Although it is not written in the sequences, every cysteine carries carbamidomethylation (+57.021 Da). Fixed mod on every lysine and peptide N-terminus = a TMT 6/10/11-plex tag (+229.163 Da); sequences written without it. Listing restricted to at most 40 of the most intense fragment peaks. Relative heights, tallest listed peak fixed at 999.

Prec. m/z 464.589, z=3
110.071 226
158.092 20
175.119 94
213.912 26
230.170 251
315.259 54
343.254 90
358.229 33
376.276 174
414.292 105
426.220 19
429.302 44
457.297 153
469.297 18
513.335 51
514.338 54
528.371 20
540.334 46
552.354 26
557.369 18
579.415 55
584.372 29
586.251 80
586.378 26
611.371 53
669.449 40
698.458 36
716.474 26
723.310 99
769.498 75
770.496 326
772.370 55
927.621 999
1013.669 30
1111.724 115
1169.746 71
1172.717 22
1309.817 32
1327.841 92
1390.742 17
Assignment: AGVVIHCNHR
Assignment confidence: 99%
Also possible: none in contention
Mods: only the fixed ones | Molecular formula: C56[13C]4H99N20[15N]O15S | Share of listed intensity explained: 28% | Protein: Polyprenal reductase (SRD5A3, Q9H8P0) | Location: 232-241 | Species: Homo sapiens | Observed mass: 1390.745 Da
Ions assigned:
175.119 → y1 +R
426.220 → y3 +NH
586.251 → y4 +C
723.310 → y5 +H
358.229 → b2 +AG
457.297 → b3 +V
669.449 → b5 +VI
158.092 → y1-NH3
429.302 → a3
110.071 → immonium H
230.170 → intact tag

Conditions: The sample was taken from Homo sapiens. Enzyme used for proteolysis: trypsin. The measurements were made on Q Exactive HF-X. Peaks come from MaxQuant's processed lists, in which most multiply charged fragments are given as 1+.